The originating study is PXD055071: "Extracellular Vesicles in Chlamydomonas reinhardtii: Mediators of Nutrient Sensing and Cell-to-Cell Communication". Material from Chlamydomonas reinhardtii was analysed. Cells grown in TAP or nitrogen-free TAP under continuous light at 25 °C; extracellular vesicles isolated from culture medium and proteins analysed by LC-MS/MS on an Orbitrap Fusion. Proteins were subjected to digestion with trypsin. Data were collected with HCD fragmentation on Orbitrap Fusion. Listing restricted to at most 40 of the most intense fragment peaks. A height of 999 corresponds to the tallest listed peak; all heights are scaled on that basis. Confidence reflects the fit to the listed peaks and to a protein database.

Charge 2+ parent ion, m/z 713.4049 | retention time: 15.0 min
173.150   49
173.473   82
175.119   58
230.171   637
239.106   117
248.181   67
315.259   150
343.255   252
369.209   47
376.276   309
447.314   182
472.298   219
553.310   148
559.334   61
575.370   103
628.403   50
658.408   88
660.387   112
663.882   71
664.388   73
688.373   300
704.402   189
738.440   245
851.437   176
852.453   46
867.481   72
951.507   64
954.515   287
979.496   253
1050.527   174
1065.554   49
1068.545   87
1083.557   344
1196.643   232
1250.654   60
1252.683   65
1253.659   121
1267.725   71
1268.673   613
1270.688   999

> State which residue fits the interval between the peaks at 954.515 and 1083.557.
A gap of 129.042 fits glutamate (E), residue mass 129.043.

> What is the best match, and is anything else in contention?
1. [TMT6plex]-LESEYQAK[TMT6plex] (99%)

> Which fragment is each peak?
376.276 y1
447.314 y2
575.370 y3
738.440 y4
867.481 y5
954.515 y6
1083.557 y7
343.255 b1
472.298 b2
559.334 b3
688.373 b4
851.437 b5
979.496 b6
1050.527 b7
1065.554 y7-H2O
315.259 a1
951.507 a6
704.402 parent-H2O^2+
230.171 cleaved tag

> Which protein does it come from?
Uncharacterized protein (CHLRE_10g424000v5, A0A2K3D9D7), residues 519 to 526.

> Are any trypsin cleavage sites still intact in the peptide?
None.